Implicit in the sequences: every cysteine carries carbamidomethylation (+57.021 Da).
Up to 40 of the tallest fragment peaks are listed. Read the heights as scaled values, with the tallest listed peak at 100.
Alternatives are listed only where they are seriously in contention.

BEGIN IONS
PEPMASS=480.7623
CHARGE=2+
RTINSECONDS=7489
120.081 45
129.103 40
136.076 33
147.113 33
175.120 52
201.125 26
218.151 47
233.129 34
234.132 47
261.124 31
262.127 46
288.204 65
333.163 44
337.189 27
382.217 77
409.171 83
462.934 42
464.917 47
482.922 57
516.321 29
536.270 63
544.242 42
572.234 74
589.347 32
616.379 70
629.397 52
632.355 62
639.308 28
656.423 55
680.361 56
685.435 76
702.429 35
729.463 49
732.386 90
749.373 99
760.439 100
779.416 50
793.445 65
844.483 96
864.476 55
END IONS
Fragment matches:
175.120 y1 +R
288.204 y2 +L
516.321 y4 +LD
629.397 y5 +L
760.439 y6 +M
Best candidate: AEMLLDLR
Chance of being right: 0.90
Molecular formula: C41H73N11O13S; Calculated mass: 959.5110 Da; Matched intensity: 14%; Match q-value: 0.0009; Measured neutral mass: 959.510 Da; Order not fixed by the main ion series: A1-E2, L5-D6

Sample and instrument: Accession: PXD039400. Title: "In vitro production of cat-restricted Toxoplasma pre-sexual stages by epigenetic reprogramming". Species listed for the study: Homo sapiens and Toxoplasma gondii RH. Conditions of this sample: strain: RH AP2XII-1 mAID / AP2XI-2 mAID; material: infected human foreskin fibroblast cells; genotype: AP2XII-1 and AP2XI-2 conditional double knockdown (auxin-inducible degron); treatment: indole-3-acetic acid (AP2 depletion); time: 48 h; medium: DMEM with 10% fetal bovine serum. Proteins were proteolysed with trypsin. For these measurements the instrument was Q Exactive HF.